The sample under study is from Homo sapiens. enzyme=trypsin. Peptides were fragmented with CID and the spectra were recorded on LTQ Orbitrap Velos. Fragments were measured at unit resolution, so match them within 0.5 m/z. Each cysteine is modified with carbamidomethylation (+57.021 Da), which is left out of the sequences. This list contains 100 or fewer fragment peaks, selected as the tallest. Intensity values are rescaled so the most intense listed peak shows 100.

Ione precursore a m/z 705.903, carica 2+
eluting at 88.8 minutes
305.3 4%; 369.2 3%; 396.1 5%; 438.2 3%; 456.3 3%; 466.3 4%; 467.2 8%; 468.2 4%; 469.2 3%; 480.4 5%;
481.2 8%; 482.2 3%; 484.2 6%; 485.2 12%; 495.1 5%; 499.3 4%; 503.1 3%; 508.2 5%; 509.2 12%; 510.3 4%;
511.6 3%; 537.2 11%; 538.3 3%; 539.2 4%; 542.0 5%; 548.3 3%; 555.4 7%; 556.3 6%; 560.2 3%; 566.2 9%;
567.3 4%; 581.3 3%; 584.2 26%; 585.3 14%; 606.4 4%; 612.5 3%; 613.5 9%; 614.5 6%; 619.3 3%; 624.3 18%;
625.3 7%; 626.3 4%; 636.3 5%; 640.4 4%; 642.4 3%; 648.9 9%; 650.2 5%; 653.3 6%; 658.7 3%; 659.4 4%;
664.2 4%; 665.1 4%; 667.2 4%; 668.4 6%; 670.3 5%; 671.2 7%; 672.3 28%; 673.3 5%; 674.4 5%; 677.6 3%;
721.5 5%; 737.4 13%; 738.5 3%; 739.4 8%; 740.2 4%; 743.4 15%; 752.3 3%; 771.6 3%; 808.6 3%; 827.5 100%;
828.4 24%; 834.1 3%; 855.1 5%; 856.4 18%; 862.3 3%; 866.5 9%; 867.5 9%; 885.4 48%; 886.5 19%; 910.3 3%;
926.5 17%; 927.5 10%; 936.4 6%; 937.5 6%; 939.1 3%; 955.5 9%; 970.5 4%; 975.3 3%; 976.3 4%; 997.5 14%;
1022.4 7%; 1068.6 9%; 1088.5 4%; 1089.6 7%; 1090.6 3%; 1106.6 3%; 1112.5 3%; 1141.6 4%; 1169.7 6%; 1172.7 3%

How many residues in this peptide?
Peptide length = 14 residues.

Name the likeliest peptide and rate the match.
- ATAVLVIASTDVDK(+8.01) (confident)

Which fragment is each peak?
| m/z | ion |
|---|---|
| 369.2 | y3 |
| 484.2 | y4 |
| 585.3 | y5 |
| 672.3 | y6 |
| 743.4 | y7 |
| 856.4 | y8 |
| 955.5 | y9 |
| 1068.6 | y10 |
| 456.3 | b5 |
| 555.4 | b6 |
| 668.4 | b7 |
| 739.4 | b8 |
| 1141.6 | b12 |
| 466.3 | y4-H2O |
| 467.2 | y4-NH3 |
| 438.2 | b5-H2O |
| 537.2 | b6-H2O |
| 721.5 | b8-H2O |
| 808.6 | b9-H2O |
| 538.3 | b6-H2O M+1 |
| 673.3 | y6 M+1 |
| 740.2 | b8 M+1 |